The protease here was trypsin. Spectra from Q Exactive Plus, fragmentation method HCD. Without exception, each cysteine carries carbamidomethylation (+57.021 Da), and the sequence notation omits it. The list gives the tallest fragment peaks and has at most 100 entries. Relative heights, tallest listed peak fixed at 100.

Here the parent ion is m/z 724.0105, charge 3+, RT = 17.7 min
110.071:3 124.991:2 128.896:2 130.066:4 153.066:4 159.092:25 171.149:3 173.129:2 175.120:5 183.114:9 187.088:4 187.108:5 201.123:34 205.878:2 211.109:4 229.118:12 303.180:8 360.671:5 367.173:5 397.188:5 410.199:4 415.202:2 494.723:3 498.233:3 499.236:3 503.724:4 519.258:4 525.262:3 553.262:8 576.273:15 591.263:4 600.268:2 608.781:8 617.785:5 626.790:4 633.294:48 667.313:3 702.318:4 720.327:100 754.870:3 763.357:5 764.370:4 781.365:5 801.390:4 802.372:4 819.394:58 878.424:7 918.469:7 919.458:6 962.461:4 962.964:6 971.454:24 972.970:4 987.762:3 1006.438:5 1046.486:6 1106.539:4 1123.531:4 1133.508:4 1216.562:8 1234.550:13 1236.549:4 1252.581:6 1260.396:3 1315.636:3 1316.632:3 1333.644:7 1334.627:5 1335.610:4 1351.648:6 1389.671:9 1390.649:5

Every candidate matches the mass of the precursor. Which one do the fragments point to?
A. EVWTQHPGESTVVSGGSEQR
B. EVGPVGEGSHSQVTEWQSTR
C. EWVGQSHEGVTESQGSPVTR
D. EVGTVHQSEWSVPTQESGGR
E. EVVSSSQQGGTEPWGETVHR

A - EVWTQHPGESTVVSGGSEQR. Matched b and y fragment ions: 20 for A, 3 for B, 4 for C, 4 for D and 3 for E.

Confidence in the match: 0.99
Labelled peaks: immonium H = 110.071; immonium W = 159.092; y1 = 175.120; internal VS = 187.108; a2 = 201.123; b2-H2O = 211.109; b2 = 229.118; y2 = 303.180; y7^2 = 360.671; internal TQH = 367.173; b3-H2O = 397.188; y8^2 = 410.199; b3 = 415.202; b4-H2O = 498.233; y4 = 519.258; y5 = 576.273; b11-H2O^2 = 617.785; b11^2 = 626.790; y6 = 633.294; b12-H2O^2 = 667.313; y7-H2O = 702.318; y7 = 720.327; y15-H2O^2 = 754.870; b6-H2O = 763.357; b6 = 781.365; y8-H2O = 801.390; y8-NH3 = 802.372; y8 = 819.394; b7 = 878.424; y9 = 918.469; y18-H2O^2 = 962.461; y18-H2O^2 iso1 = 962.964; y18^2 = 971.454; b9-H2O = 1046.486; y11 = 1106.539; b10-H2O = 1133.508; b11-H2O = 1234.550; b11 = 1252.581; b12-NH3 = 1334.627; b12 = 1351.648; y14 = 1389.671